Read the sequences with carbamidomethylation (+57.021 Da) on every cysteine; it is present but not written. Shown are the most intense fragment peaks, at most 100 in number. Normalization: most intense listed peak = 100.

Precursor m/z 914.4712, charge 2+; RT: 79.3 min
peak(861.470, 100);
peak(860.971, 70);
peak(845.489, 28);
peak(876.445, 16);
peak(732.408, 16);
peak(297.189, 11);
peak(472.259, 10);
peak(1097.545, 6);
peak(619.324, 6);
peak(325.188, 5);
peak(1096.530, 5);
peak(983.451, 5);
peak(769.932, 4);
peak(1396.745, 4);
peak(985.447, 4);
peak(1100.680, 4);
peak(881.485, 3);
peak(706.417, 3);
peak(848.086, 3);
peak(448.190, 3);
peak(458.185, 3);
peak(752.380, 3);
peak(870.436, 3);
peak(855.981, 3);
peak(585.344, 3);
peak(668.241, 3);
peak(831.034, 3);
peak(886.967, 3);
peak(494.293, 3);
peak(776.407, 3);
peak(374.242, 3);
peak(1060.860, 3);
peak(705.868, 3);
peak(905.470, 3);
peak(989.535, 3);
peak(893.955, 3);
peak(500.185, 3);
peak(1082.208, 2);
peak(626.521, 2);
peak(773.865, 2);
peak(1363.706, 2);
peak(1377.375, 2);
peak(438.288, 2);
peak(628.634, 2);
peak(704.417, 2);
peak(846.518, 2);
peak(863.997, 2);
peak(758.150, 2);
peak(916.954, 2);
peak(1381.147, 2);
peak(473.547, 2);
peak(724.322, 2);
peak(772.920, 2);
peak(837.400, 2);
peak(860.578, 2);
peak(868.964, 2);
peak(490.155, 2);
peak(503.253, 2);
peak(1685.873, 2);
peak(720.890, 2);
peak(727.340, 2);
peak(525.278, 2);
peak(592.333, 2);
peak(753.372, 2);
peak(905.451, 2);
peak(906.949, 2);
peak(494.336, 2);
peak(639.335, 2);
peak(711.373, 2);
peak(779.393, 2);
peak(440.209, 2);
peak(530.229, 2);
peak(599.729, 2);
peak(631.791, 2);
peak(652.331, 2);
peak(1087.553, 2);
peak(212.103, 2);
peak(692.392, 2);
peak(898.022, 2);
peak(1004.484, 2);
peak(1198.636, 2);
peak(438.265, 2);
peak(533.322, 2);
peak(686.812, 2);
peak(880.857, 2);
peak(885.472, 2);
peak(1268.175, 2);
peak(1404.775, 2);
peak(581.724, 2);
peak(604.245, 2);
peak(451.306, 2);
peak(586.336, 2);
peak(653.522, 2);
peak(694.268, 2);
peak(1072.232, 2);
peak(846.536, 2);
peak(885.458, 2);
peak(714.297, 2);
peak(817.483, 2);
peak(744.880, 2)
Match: unknown

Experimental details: The sample is from Bos taurus. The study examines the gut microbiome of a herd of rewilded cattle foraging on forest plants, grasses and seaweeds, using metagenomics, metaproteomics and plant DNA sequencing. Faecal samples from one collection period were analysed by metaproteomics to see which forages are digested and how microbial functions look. Sample conditions: material: feces; setting: rewilded free-ranging herd, forest and coastal foraging; extract: microbial cell protein, in-gel tryptic digest. Digestion of the proteins employed trypsin. Recorded on timsTOF Pro.